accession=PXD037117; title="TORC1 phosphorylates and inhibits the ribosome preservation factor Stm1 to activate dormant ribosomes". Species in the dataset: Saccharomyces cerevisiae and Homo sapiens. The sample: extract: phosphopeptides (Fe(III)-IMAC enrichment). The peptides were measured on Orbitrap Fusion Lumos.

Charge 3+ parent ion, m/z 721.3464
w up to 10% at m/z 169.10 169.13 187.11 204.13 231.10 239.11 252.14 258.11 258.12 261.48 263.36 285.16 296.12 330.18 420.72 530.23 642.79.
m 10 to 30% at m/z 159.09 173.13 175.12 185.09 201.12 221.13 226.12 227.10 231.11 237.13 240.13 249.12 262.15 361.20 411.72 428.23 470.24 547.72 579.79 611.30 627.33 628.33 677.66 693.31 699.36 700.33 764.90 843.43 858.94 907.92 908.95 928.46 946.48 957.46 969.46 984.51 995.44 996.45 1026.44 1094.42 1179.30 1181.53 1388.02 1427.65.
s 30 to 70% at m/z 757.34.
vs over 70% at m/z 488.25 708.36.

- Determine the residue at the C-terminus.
  R (arginine).

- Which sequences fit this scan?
  FTVTSLPPAGPARS(ph)PDPESR
Certainty: 99%

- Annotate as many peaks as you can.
  y1 175.12; y2 262.15; y4 488.25; y6 700.33; y14^2+ 757.34; y17^2+ 907.92; y18^2+ 957.46; b2 249.12; y4-H2O 470.24; y12-H3PO4^2+ 611.30; y14-H3PO4^2+ 708.36; y15-H3PO4^2+ 764.90; y17-H3PO4^2+ 858.94; b2-H2O 231.11; b3-H2O 330.18; a2 221.13; internal PA 169.10; internal TV-CO 173.13; internal TV 201.12; internal PAG 226.12; internal PE 227.10

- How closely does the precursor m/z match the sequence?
  The calculated m/z is 721.3474, so the error is -1.4 ppm.

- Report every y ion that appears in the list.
  y1, y2, y4, y6, y14, y17 and y18.